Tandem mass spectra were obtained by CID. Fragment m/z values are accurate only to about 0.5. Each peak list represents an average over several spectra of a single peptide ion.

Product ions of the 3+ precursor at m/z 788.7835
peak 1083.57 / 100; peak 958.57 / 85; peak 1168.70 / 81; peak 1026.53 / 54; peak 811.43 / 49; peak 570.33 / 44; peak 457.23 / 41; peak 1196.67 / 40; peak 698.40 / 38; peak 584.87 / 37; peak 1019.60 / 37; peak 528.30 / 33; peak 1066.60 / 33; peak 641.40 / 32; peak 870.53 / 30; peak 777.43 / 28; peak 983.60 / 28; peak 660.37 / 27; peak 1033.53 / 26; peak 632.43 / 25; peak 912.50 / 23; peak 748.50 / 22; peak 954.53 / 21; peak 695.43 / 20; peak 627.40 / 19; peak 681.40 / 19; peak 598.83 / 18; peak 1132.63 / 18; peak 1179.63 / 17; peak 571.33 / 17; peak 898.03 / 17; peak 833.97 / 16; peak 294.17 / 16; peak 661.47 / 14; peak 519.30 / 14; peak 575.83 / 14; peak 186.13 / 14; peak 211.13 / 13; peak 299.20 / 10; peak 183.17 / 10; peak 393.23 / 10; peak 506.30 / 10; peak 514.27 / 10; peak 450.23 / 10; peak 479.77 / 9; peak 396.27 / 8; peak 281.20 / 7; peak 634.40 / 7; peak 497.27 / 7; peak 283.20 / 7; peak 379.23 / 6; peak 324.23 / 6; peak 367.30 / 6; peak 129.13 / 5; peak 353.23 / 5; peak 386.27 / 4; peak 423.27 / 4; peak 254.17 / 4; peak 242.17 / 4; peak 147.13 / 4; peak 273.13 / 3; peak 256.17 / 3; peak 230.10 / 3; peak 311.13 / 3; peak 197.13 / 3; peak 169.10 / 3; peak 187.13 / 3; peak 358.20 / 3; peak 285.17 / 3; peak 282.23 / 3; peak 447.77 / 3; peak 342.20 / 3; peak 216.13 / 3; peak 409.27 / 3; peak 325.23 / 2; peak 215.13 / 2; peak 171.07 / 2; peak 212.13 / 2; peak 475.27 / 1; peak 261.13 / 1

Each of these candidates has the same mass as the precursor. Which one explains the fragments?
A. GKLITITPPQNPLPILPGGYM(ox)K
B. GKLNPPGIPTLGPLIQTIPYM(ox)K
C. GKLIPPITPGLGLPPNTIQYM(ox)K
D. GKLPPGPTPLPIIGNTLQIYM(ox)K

(D)
For the b and y ions, the match counts are 11 for A, 9 for B, 11 for C and 30 for D.

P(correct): 99%
Explained peaks: 129.13 y(1)-H2O, 147.13 y(1), 169.10 b(2)-NH3, 186.13 b(2), 281.20 b(3)-H2O, 294.17 y(2), 299.20 b(3), 324.23 b(7)++, 379.23 b(4)-NH3, 396.27 b(4), 423.27 b(9)++, 457.23 y(3), 479.77 b(10)++, 514.27 y(8)++, 519.30 b(11)-H2O++, 528.30 b(11)++, 570.33 y(4), 571.33 y(4) iso1, 575.83 b(12)-H2O++, 584.87 b(12)++, 598.83 y(10)++, 632.43 b(13)-H2O++, 641.40 b(13)++, 681.40 y(5)-NH3, 698.40 y(5), 748.50 b(8), 777.43 b(16)++, 811.43 y(6), 833.97 b(17)++, 898.03 b(18)++, 912.50 y(7), 954.53 b(19)++, 958.57 b(10), 1026.53 y(8), 1033.53 y(19)++, 1083.57 y(9), 1168.70 b(12), 1179.63 y(10)-NH3, 1196.67 y(10)